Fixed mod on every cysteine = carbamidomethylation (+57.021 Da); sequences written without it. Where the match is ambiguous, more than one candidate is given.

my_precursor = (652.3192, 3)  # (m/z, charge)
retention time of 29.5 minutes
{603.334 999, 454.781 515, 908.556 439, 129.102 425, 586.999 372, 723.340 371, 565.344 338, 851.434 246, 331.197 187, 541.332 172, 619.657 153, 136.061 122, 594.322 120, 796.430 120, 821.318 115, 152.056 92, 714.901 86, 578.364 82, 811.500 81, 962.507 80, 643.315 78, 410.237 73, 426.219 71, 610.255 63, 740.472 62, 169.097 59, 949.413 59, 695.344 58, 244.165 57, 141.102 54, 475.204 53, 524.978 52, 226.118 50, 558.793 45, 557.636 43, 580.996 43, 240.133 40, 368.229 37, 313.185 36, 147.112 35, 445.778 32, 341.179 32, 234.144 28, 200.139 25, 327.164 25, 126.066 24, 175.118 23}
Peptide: ADS[Phospho]RES[Phospho]LKPAAKPLPSK - 99%
Elemental formula: C78H137N23O31P2 | Monoisotopic mass: 1953.9326 Da | Error: +1.6 ppm | Matched intensity: 39% | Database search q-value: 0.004 | Stretches of unproven order: A1-K8, A10-K12, P13-L14
Matched peaks: y(1) = 147.112 | y(2) = 234.144 | y(3) = 331.197 | y(5) = 541.332 | y(8) = 811.500 | y(9) = 908.556 | y(9)(2+) = 454.781 | y(1)-18 = 129.102 | y(3)-18 = 313.185 | y(9)-18(2+) = 445.778 | b(7)-98 = 821.318 | b(8)-98 = 949.413 | b(8)-98(2+) = 475.204 | parent-98(3+) = 619.657 | int(PAA) = 240.133 | int(KPAA) = 368.229 | int(PAAKPL) = 578.364

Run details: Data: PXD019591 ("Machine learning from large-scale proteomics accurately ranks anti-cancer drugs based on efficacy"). In terms of species, the sample is from Homo sapiens. The sample: material: cancer cell line. Protease for the digest: trypsin. The mass spectrometer used for acquisition was Q Exactive Plus.